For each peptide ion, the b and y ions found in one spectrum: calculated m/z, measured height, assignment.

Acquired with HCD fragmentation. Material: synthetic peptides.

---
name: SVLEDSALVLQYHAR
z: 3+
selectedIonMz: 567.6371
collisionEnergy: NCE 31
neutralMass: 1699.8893
mz: [175.119,187.108,192.111,246.156,273.643,383.215,394.214,429.234,443.748,500.290,535.809,544.261,546.278,579.325,636.838,674.337,701.360,728.378,757.902,763.896,787.421,886.489,999.573,1070.611,1157.643,1272.670,1401.712]
height: [811,999,21,126,47,309,98,117,98,720,27,17,613,37,150,492,150,54,81,8,990,704,309,201,53,26,16]
label: ["y1","b2","y3^2","y2","y4^2","y3","y6^2","b4","y7^2","y8^2","y9^2","b5","y4","y10^2","y11^2","y5","y12^2","b13^2","y13^2","b14^2","y6","y7","y8","y9","y10","y11","y12"]

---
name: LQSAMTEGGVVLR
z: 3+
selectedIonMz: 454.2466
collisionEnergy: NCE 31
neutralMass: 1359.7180
mz: [175.119,242.150,243.674,288.203,329.182,387.271,400.219,486.340,531.260,543.361,560.295,600.383,624.324,729.425,761.350,830.473,875.393]
height: [715,252,125,533,99,999,76,135,126,347,22,848,144,183,133,76,90]
label: ["y1","b2","y4^2","y2","b3","y3","b4","y4","b5","y5","y11^2","y6","y12^2","y7","b7","y8","b9"]

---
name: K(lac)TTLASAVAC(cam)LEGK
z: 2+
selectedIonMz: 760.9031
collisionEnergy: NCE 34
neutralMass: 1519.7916
mz: [147.113,204.134,302.171,373.208,403.219,606.292]
height: [999,315,481,205,313,199]
label: ["y1","y2","b2","b7^2","b3","y5"]

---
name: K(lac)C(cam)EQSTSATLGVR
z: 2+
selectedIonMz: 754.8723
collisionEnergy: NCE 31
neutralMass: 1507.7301
mz: [175.119,274.187,331.209,444.293,545.341,589.772,616.378,618.255,618.282,654.814,667.816,703.410,804.457,891.489,1019.548,1148.591,1334.626]
height: [999,100,343,14,120,75,227,100,82,66,217,224,300,640,370,706,49]
label: ["y1","y2","y3","y4","y5","b10^2","y6","b4","b11^2","y12^2","b12^2","y7","y8","y9","y10","y11","b12"]

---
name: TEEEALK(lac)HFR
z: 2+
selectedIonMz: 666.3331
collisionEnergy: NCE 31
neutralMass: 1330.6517
mz: [175.119,231.098,322.187,360.140,422.245,459.246,486.767,489.183,551.288,560.220,579.277,615.809,659.362,673.304,772.446,843.484,873.420,972.526,1010.479,1101.569,1157.547,1230.611]
height: [999,687,258,202,70,400,90,94,143,94,4,168,457,58,302,487,3,318,39,597,19,17]
label: ["y1","b2","y2","b3","y6^2","y3","y7^2","b4","y8^2","b5","b9^2","y9^2","y4","b6","y5","y6","b7","y7","b8","y8","b9","y9"]

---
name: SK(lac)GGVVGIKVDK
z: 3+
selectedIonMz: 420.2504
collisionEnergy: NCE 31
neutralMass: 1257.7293
mz: [147.113,173.092,262.140,288.155,301.697,330.208,345.177,361.208,379.742,402.198,429.276,457.787,486.298,489.303,501.267,586.356,602.387,657.357,659.409,758.477,898.536,914.567,971.588]
height: [692,32,190,308,149,168,34,246,506,285,82,111,869,394,131,121,125,10,999,331,11,52,32]
label: ["y1","b3^2","y2","b2","y5^2","y6^2","b3","y3","y7^2","b4","y8^2","y9^2","y10^2","y4","b5","y11^2","y5","b7","y6","y7","b9","y9","y10"]

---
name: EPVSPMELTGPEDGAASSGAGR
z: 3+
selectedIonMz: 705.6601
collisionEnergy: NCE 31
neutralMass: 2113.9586
mz: [175.119,227.103,232.140,303.178,360.199,413.203,447.231,489.218,534.263,537.744,605.300,616.779,676.337,733.359,770.339,803.362,848.386,944.939,984.471,1041.492,1074.481,1382.614,1439.636]
height: [999,173,67,298,126,191,383,21,343,79,282,22,188,205,238,6,126,27,40,49,48,10,54]
label: ["y1","b2","y2","y3","y4","b4","y5","y11^2","y6","y12^2","y7","y14^2","y8","y9","b7","y17^2","y10","y20^2","b9","b10","y12","b13","b14"]

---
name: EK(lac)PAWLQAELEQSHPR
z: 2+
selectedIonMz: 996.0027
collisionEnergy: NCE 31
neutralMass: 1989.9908
mz: [175.119,272.172,330.166,427.219,496.263,684.335,747.378,748.375,797.419,831.423,925.478,995.490,996.515,1125.557,1238.642,1493.750,1495.743]
height: [99,63,53,41,18,239,82,19,101,30,57,35,999,151,1,101,41]
label: ["y1","y2","b2","b3","y4","b5","y12^2","b12^2","b6","y14^2","b7","y8","b8","b9","b10","y12","b12"]

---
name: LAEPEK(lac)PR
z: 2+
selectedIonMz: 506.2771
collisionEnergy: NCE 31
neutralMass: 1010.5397
mz: [175.119,185.128,272.172,314.171,349.695,414.217,419.221,472.288,601.330,698.383,827.426,898.463]
height: [445,711,369,116,488,14,4,115,113,999,261,128]
label: ["y1","b2","y2","b3","y5^2","y6^2","b7^2","y3","y4","y5","y6","y7"]

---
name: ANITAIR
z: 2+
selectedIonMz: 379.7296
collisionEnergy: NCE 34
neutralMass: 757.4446
mz: [175.119,186.087,288.203,299.171,359.240,460.288,573.372,687.415]
height: [864,525,144,15,473,999,473,58]
label: ["y1","b2","y2","b3","y3","y4","y5","y6"]

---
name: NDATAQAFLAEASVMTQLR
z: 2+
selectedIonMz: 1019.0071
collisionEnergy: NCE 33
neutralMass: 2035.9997
mz: [175.119,230.077,288.203,301.114,402.162,416.262,473.199,517.309,601.258,648.350,672.295,747.418,819.363,834.450,905.487,1034.530,1105.567,1218.651,1365.719,1436.757,1564.815,1635.852,1736.900]
height: [262,348,86,380,199,67,70,167,51,227,118,95,51,320,454,542,999,640,702,610,264,187,67]
label: ["y1","b2","y2","b3","b4","y3","b5","y4","b6","y5","b7","y6","b8","y7","y8","y9","y10","y11","y12","y13","y14","y15","y16"]